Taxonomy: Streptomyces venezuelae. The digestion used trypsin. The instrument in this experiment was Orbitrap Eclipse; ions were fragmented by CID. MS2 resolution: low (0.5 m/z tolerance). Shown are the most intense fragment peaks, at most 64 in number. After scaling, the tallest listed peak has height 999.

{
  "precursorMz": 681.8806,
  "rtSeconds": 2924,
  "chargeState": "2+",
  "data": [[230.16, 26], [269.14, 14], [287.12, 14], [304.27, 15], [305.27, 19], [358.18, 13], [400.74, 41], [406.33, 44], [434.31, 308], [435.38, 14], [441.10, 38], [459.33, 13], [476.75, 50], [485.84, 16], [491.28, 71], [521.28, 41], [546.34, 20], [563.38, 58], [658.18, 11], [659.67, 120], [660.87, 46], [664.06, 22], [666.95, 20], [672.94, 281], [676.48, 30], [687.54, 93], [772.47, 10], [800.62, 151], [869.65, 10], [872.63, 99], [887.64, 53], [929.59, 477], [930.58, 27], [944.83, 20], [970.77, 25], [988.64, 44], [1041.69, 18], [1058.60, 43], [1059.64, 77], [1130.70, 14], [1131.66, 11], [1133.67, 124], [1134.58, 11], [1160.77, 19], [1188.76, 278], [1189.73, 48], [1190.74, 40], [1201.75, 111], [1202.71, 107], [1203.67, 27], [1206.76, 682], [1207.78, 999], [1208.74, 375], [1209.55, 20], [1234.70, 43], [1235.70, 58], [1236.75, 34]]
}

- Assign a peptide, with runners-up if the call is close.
  [TMTpro]-EGPVLSTAER, probability 0.99

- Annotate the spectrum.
  304.27 is y2, 563.38 is y5, 676.48 is y6, 872.63 is y8, 929.59 is y9, 434.31 is b1, 491.28 is b2, 687.54 is b4, 800.62 is b5, 887.64 is b6, 988.64 is b7, 1059.64 is b8, 1188.76 is b9, 546.34 is y5-NH3, 970.77 is b7-H2O, 1041.69 is b8-H2O, 406.33 is a1, 672.94 is precursor-H2O²⁺, 435.38 is b1 13C, 930.58 is y9 13C, 1189.73 is b9 13C

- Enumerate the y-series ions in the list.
  y2, y5, y6, y8 and y9.

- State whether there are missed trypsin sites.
  No.